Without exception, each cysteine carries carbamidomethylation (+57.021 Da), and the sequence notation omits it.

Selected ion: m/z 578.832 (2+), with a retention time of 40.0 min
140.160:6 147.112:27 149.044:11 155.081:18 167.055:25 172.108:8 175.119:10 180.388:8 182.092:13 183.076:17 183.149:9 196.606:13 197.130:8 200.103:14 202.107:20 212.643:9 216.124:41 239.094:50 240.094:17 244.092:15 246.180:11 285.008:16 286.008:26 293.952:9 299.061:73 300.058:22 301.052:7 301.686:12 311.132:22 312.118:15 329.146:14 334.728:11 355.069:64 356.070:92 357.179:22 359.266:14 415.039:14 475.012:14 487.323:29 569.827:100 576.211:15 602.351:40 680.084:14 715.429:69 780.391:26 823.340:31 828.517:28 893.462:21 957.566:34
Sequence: QAEIIDQLVK (99%)
Elemental formula: C51H89N13O17; Monoisotopic mass: 1155.6499 Da; Matched intensity: 45%; Bond coverage: 8 of 9; Observed mass: 1155.649 Da
Interpreted peaks:
- 147.11: y1
- 246.18: y2
- 359.27: y3
- 487.32: y4
- 602.35: y5
- 715.43: y6
- 828.52: y7
- 957.57: y8
- 200.10: b2
- 329.15: b3
- 182.09: b2-18
- 183.08: b2-17
- 311.13: b3-18
- 312.12: b3-17
- 780.39: b7-18
- 893.46: b8-18
- 172.11: a2
- 569.83: prec-18^2+
- 244.09: internal DQ
- 357.18: internal IDQ

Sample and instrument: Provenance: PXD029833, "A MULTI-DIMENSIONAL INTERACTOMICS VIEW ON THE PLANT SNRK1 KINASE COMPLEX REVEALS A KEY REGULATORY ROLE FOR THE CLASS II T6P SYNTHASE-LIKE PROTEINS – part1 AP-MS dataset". The sample derives from Arabidopsis thaliana. Peptides were generated by digestion with trypsin.